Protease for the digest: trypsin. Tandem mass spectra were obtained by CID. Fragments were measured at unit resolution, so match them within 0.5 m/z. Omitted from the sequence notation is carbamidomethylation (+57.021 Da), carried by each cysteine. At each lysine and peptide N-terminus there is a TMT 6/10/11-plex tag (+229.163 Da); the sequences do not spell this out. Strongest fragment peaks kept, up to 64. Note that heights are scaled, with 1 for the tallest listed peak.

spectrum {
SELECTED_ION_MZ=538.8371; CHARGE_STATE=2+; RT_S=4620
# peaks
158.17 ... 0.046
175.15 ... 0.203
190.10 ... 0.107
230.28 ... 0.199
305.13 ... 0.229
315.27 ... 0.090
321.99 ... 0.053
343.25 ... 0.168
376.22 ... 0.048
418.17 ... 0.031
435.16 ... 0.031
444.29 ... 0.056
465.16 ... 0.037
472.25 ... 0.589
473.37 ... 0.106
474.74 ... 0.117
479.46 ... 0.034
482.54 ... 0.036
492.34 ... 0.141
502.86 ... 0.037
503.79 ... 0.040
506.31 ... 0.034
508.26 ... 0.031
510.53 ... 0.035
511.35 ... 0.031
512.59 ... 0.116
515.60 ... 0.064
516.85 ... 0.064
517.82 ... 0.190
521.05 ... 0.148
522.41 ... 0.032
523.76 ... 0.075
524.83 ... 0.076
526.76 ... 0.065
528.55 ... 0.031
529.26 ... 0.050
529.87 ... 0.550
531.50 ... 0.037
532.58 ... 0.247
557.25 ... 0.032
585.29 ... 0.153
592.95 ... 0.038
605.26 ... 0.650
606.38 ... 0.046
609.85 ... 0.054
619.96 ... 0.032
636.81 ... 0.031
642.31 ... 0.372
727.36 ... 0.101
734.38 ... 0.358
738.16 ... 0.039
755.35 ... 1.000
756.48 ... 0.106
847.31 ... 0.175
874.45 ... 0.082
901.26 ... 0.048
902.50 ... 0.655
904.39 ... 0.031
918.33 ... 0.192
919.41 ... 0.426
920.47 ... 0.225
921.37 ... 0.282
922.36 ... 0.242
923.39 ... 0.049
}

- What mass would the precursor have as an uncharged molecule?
  Mass (neutral) 1075.660 Da, computed as (m/z − 1.00728) × 2.

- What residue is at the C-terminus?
  Arginine [R].

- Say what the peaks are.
  175.15 y1+ | 321.99 y2+ | 435.16 y3+ | 492.34 y4+ | 605.26 y5+ | 734.38 y6+ | 343.25 b1+ | 472.25 b2+ | 585.29 b3+ | 642.31 b4+ | 755.35 b5+ | 902.50 b6+ | 305.13 y2-NH3+ | 418.17 y3-NH3+ | 315.27 a1+ | 444.29 a2+ | 557.25 a3+ | 529.87 precursor-H2O++ | 473.37 b2+ M+1 | 606.38 y5+ M+1 | 756.48 b5+ M+1

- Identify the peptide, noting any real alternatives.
    LELGLFR	0.99

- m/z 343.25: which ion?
  m/z 343.25 corresponds to b1+, i.e. the first residue (L), charge 1+.